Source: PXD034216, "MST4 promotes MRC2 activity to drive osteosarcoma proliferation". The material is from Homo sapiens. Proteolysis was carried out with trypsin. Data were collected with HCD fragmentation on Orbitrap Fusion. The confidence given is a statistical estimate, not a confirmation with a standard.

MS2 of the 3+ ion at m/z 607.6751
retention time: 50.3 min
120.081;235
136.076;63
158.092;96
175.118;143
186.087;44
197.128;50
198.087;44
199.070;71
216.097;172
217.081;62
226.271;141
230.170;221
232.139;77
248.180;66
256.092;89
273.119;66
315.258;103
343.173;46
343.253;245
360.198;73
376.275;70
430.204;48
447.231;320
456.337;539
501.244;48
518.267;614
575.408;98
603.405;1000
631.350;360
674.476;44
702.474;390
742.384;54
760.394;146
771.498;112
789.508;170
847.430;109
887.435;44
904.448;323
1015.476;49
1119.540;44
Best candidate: [TMT6plex]-ILFVSQGSEIASQGR, probability 0.99
Modifications: a TMT 6/10/11-plex tag on the N-terminus; Chemical formula: C77[13C]4H134N21[15N]O25; Error: +2.2 ppm; Intensity explained: 92%; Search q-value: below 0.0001; From protein: Ufm1-specific protease 2 (UFSP2, Q9NUQ7); Residues: 370-384; Precursor neutral mass: 1820.003 Da; Order not shown by the fragments: none
Ion assignments: 603.405 b3, 518.267 y5, 456.337 b2, 702.474 b4, 631.350 y6, 904.448 y9, 447.231 y4, 343.253 b1, 120.081 imm(F), 230.170 cleaved tag, 216.097 internal SQ, 789.508 b5, 760.394 y7, 175.118 y1, 771.498 b5-H2O, 847.430 y8, 315.258 a1, 575.408 a3, 158.092 y1-NH3, 232.139 y2, 360.198 y3, 199.070 internal SE-H2O, 273.119 internal SQG, 217.081 internal SE, 742.384 y7-H2O, 1015.476 y10-NH3, 430.204 y4-NH3, 501.244 y5-NH3, 343.173 y3-NH3, 1119.540 y11, 186.087 internal QG, 674.476 a4, 198.087 internal SQ-H2O